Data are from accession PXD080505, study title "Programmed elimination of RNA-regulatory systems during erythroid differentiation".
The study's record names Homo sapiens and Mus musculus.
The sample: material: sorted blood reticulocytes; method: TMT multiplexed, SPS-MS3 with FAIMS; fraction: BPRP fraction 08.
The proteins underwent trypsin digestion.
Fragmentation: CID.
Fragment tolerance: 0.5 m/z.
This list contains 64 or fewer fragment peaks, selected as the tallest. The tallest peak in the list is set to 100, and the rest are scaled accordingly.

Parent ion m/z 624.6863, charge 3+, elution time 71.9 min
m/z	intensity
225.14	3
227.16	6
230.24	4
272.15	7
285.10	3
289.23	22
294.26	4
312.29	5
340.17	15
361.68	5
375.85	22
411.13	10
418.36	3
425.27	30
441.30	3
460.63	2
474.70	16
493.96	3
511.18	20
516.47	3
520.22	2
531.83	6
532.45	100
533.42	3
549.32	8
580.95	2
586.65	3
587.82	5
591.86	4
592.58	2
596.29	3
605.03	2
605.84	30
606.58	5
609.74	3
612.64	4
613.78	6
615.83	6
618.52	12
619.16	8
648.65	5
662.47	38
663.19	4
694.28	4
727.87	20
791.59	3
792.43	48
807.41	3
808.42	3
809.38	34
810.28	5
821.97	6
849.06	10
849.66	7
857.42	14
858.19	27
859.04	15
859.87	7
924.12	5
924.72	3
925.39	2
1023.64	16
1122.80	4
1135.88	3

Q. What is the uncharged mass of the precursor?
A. 1871.037 Da. Working: subtract the proton mass 1.00728 from the m/z, then multiply by 3.

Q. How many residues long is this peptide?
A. Residues: 11.

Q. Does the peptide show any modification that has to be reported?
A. Yes. Present: a TMT 6/10/11-plex tag on the N-terminus and a TMT 6/10/11-plex tag on K1.

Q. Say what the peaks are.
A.
ion	m/z
y2	289.23
b2 2+	375.85
y3	418.36
b3 2+	425.27
b4 2+	474.70
b5 2+	532.45
y4	549.32
b6 2+	605.84
parent-H2O 3+	619.16
y5 or b7 2+	662.47
b8 2+	727.87
b9 2+	792.43
y6	809.38
y6 isotope	810.28
y8	1023.64
y9	1122.80

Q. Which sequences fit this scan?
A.
1. [+229.1629]-K[+229.1629]YVVDFLMENR - firm

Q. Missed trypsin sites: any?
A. Missed after K1; count 1.